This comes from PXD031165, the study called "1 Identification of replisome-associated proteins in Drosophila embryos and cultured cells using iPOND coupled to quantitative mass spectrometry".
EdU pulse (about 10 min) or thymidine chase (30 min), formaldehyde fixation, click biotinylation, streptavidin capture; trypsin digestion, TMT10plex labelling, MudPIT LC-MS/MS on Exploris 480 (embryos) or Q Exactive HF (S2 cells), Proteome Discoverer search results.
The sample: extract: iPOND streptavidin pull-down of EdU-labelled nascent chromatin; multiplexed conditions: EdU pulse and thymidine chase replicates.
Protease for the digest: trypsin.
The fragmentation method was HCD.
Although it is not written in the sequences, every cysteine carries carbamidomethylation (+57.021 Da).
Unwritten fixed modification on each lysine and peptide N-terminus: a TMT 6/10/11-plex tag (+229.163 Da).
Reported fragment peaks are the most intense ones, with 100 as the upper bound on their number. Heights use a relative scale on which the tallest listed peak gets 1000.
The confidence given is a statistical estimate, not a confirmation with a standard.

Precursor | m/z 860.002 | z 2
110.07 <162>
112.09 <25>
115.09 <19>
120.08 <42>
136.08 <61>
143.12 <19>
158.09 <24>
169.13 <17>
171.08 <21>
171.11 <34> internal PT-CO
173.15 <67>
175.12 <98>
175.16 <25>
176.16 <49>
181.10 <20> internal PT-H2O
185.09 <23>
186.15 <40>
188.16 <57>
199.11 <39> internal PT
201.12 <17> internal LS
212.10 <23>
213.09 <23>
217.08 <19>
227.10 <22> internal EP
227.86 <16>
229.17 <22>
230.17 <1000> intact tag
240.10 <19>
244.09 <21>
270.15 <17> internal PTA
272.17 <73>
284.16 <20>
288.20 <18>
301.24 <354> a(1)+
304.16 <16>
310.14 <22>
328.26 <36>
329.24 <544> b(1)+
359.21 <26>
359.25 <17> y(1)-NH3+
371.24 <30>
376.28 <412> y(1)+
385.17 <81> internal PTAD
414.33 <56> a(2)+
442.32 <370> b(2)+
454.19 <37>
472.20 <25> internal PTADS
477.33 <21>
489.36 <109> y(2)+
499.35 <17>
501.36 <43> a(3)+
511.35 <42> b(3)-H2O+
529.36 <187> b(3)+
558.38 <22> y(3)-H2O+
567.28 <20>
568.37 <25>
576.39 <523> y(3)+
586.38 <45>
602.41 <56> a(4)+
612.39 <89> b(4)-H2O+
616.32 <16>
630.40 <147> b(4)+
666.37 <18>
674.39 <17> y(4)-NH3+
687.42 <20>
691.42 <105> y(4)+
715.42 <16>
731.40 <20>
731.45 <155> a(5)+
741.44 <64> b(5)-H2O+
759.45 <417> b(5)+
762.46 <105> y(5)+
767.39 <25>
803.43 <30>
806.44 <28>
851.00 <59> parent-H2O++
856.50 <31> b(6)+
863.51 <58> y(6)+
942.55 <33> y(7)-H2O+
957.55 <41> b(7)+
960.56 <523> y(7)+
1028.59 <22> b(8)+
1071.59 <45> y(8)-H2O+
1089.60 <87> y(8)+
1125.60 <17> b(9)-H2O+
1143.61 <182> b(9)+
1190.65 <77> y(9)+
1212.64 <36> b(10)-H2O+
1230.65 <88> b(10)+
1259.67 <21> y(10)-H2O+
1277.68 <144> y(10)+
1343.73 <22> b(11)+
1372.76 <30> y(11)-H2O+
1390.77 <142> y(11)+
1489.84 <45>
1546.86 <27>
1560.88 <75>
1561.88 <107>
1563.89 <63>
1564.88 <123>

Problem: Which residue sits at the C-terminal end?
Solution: Lysine, symbol K.

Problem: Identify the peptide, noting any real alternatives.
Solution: {"VLSTEPTADSIK": "99%"}

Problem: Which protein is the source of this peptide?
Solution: FI04003p (CG1371-RA, B9EQR0), residues 664 to 675 (not unique: other genes encoding it, 2).

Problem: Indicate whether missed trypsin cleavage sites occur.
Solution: Zero.

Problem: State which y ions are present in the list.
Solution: y1, y2, y3, y4, y5, y6, y7, y8, y9, y10 and y11.

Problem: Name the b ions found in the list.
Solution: b1, b2, b3, b4, b5, b6, b7, b8, b9, b10 and b11.